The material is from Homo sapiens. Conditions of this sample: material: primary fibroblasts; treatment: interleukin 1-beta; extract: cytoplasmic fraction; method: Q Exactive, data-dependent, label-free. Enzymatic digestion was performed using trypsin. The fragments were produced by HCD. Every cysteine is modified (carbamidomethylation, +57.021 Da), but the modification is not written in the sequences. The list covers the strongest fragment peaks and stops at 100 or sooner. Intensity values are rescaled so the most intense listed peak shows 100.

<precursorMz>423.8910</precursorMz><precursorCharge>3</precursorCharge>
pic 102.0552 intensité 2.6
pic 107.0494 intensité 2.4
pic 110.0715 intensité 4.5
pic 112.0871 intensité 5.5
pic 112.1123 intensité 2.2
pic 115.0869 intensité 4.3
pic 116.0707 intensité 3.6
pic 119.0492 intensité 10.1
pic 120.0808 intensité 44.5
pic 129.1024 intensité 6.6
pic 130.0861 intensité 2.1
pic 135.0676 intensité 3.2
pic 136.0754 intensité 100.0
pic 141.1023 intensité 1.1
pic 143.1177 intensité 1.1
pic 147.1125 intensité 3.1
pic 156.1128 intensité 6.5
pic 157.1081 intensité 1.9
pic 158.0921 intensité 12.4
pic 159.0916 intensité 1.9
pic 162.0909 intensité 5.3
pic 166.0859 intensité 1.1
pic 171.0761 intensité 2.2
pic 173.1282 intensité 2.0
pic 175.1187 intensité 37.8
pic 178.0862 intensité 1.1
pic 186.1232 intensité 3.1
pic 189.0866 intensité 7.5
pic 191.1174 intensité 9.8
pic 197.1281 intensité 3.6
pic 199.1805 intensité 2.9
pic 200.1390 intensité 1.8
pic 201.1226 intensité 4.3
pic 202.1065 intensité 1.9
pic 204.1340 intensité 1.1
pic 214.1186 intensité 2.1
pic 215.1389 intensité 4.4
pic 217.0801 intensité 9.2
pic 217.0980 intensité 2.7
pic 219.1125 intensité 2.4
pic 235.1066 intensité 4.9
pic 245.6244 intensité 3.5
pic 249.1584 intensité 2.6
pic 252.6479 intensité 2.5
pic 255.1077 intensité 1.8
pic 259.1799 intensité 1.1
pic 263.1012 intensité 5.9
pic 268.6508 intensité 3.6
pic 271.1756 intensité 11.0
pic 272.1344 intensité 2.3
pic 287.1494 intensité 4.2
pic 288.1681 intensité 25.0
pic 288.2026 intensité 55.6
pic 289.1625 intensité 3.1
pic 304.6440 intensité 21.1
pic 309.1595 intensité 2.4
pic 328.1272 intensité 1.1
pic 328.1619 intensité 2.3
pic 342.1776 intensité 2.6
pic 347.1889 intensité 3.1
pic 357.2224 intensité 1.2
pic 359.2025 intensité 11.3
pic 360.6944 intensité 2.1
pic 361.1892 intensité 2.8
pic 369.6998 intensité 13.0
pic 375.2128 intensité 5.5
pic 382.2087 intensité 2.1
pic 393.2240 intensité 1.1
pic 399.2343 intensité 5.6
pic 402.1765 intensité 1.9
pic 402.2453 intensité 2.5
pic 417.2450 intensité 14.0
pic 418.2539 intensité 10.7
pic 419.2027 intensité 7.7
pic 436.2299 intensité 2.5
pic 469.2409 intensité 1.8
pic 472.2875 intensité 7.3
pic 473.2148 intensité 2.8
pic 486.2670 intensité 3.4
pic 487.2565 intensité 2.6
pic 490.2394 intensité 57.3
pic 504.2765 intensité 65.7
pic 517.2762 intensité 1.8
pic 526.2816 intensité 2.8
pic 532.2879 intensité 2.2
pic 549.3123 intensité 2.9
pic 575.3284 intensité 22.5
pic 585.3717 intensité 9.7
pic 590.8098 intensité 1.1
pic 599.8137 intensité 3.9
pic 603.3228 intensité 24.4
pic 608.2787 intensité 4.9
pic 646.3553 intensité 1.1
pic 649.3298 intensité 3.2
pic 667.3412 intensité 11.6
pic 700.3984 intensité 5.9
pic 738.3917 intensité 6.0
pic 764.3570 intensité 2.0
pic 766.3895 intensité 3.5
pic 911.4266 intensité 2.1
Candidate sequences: {"AFRDLYSELR": 0.99}
Mods: none
Elemental formula: C57H88N16O17
Calculated monoisotopic mass: 1268.6513 Da
Error: -0.1 ppm
Intensity explained: 67%
Bond coverage: 9 of 9
Species: Homo sapiens
Measured neutral mass: 1268.651 Da
Peak labels: [(175.1187, "y1"), (288.2026, "y2"), (417.2450, "y3"), (504.2765, "y4"), (667.3412, "y5"), (526.2816, "y8²⁺"), (599.8137, "y9²⁺"), (219.1125, "b2"), (375.2128, "b3"), (490.2394, "b4"), (245.6244, "b4²⁺"), (603.3228, "b5"), (766.3895, "b6"), (157.1081, "y1-H2O"), (158.0921, "y1-NH3"), (271.1756, "y2-NH3"), (399.2343, "y3-H2O"), (486.2670, "y4-H2O"), (649.3298, "y5-H2O"), (517.2762, "y8-H2O²⁺"), (590.8098, "y9-H2O²⁺"), (473.2148, "b4-NH3"), (191.1174, "a2"), (575.3284, "a5"), (738.3917, "a6"), (189.0866, "int. SE-CO"), (217.0801, "int. SE"), (272.1344, "int. RD"), (419.2027, "int. FRD"), (532.2879, "int. FRDL"), (102.0552, "E immonium"), (112.0871, "R-NH3 immonium"), (120.0808, "F immonium"), (136.0754, "Y immonium")]